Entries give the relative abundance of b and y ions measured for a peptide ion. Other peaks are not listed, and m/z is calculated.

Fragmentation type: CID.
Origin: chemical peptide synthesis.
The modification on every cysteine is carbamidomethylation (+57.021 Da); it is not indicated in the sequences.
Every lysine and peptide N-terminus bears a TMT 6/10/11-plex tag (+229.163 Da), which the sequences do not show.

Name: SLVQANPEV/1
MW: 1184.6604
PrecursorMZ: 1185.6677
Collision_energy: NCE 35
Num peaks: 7
430.286 9 b2
529.355 18 b3
657.320 37 y6
728.450 35 b5
842.493 100 b6
939.546 4 b7
1068.589 25 b8

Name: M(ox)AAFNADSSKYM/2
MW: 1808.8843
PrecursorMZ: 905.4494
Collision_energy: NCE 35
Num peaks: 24
313.122 8 y2
377.206 6 b1
448.243 5 b2
519.280 9 b3
646.313 2 y9²⁺
666.348 17 b4
670.380 8 y3
681.832 1 y10²⁺
717.350 50 y11²⁺
749.392 30 b10²⁺
757.412 12 y4
780.391 7 b5
830.924 36 b11²⁺
844.444 100 y5
851.428 18 b6
959.471 18 y6
966.455 37 b7
1030.508 17 y7
1053.487 3 b8
1140.519 2 b9
1144.551 27 y8
1291.619 25 y9
1362.656 16 y10
1433.693 19 y11

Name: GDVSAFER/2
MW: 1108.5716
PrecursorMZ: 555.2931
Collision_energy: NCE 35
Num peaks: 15
175.119 26 y1
287.192 13 b1
304.162 6 y2
305.153 5 y5²⁺
402.219 100 b2
451.230 4 y3
501.287 15 b3
522.267 6 y4
588.319 25 b4
609.299 13 y5
659.356 74 b5
708.367 93 y6
806.425 53 b6
823.394 6 y7
935.467 65 b7

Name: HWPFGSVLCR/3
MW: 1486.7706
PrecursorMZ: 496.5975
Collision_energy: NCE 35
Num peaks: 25
175.119 3 y1
277.158 11 b2²⁺
317.671 1 y5²⁺
325.684 30 b3²⁺
335.150 6 y2
346.181 9 y6²⁺
367.229 27 b1
399.218 39 b4²⁺
419.716 2 y7²⁺
427.729 13 b5²⁺
448.234 27 y3
468.242 100 y8²⁺
471.245 7 b6²⁺
520.779 3 b7²⁺
547.302 10 y4
553.308 61 b2
561.282 17 y9²⁺
577.321 4 b8²⁺
634.334 16 y5
657.337 3 b9²⁺
691.356 65 y6
797.430 1 b4
838.424 14 y7
854.451 2 b5
935.477 6 y8

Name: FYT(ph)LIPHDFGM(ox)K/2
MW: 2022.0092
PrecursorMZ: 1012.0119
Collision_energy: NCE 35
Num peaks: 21
376.276 5 y1
377.239 3 b1
523.311 1 y2
538.773 2 y7²⁺
540.302 6 b2
580.333 3 y3
651.858 1 y9²⁺
727.401 19 y4
742.365 8 y10²⁺
823.896 6 y11²⁺
824.378 23 b11²⁺
834.400 3 b4
842.428 5 y5
947.484 80 b5
979.487 71 y6
1076.540 100 y7
1181.596 2 b7
1189.624 13 y8
1296.623 7 b8
1302.708 14 y9
1647.748 2 b11

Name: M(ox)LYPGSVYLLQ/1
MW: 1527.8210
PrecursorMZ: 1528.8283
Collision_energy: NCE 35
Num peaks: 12
490.290 5 b2
653.353 45 b3
750.406 1 b4
807.427 3 b5
876.483 31 y8
894.459 13 b6
993.528 37 b7
1039.546 8 y9
1152.630 1 y10
1156.591 39 b8
1269.675 71 b9
1382.759 100 b10

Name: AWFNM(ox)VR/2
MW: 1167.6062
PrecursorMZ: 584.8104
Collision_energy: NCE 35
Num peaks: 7
301.207 100 b1
487.287 50 b2
634.355 50 b3
748.398 100 b4
868.413 100 y6
895.433 50 b5
994.502 50 b6

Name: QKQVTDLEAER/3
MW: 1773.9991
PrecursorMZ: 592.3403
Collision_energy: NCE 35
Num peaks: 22
175.119 5 y1
358.229 12 b1
366.680 1 y6²⁺
375.199 17 y3
422.276 14 b3²⁺
471.810 14 b4²⁺
504.241 4 y4
522.334 9 b5²⁺
530.767 4 y9²⁺
579.848 100 b6²⁺
617.325 40 y5
636.390 17 b7²⁺
700.911 58 b8²⁺
709.396 14 y10²⁺
715.487 2 b2
732.352 5 y6
736.430 27 b9²⁺
800.951 48 b10²⁺
833.400 10 y7
932.468 4 y8
1043.661 2 b5
1060.527 2 y9

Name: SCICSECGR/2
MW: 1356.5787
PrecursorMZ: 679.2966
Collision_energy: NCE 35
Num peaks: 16
232.140 3 y2
317.202 14 b1
392.171 81 y3
441.184 10 y7²⁺
477.233 46 b2
521.214 11 y4
590.317 65 b3
608.246 67 y5
750.348 59 b4
768.276 41 y6
837.380 27 b5
881.360 35 y7
966.422 100 b6
1041.391 33 y8
1126.453 22 b7
1183.474 19 b8

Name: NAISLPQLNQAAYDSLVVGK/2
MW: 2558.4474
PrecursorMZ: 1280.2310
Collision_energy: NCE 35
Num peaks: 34
376.276 2 y1
415.250 15 b2
433.297 12 y2
528.334 23 b3
532.366 10 y3
615.366 29 b4
631.434 8 y4
728.450 46 b5
744.518 5 y5
825.503 1 b6
831.550 38 y6
916.509 8 y15²⁺
946.577 10 y7
953.562 8 b7
973.051 3 y16²⁺
1016.567 2 y17²⁺
1066.646 12 b8
1073.109 1 y18²⁺
1108.628 2 y19²⁺
1109.640 12 y8
1180.689 23 b9
1251.715 14 y10
1308.747 7 b10
1379.784 13 b11
1450.822 9 b12
1493.816 17 y12
1606.900 7 y13
1613.885 7 b13
1728.912 20 b14
1734.959 2 y14
1815.944 4 b15
1832.011 100 y15
1929.028 3 b16
1945.096 7 y16

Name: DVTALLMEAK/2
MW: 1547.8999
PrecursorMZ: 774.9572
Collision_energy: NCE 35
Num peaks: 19
345.197 50 b1
376.276 40 y1
444.266 28 b2
447.313 65 y2
502.804 2 y7²⁺
545.313 37 b3
576.355 41 y3
616.350 71 b4
707.396 84 y4
729.434 100 b5
820.480 77 y5
842.518 81 b6
933.564 47 y6
973.559 31 b7
1004.601 34 y7
1102.602 43 b8
1105.649 47 y8
1173.639 16 b9
1204.717 21 y9

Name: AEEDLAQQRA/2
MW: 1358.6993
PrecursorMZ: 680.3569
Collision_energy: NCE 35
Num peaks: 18
246.156 1 y2
301.207 14 b1
374.215 5 y3
430.250 25 b2
502.273 7 y4
530.257 1 y9²⁺
559.292 21 b3
573.310 10 y5
635.833 6 b9²⁺
674.319 100 b4
686.394 71 y6
787.404 19 b5
801.421 13 y7
858.441 25 b6
930.464 11 y8
986.499 13 b7
1059.506 5 y9
1114.558 6 b8

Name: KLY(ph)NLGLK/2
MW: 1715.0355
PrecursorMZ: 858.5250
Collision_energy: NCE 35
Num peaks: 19
330.236 1 y4²⁺
376.276 67 y1
489.360 22 y2
529.296 16 b4²⁺
546.381 99 y3
585.838 12 b5²⁺
587.428 73 b1
614.349 15 b6²⁺
659.465 39 y4
670.891 26 b7²⁺
700.512 40 b2
773.508 30 y5
943.542 6 b3
1016.538 26 y6
1057.585 46 b4
1129.622 100 y7
1170.669 48 b5
1227.690 42 b6
1340.774 78 b7

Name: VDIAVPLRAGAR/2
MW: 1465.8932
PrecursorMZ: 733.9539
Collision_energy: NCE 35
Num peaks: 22
329.239 11 b1
374.215 8 y4
444.266 100 b2
455.783 3 y9²⁺
512.325 97 y10²⁺
530.316 3 y5
547.350 5 b8²⁺
557.350 13 b3
569.838 8 y11²⁺
582.869 3 b9²⁺
628.387 29 b4
643.400 3 y6
646.898 16 b11²⁺
727.455 24 b5
740.453 11 y7
839.521 8 y8
910.558 13 y9
937.592 3 b7
1023.642 58 y10
1093.693 5 b8
1138.669 8 y11
1292.789 13 b11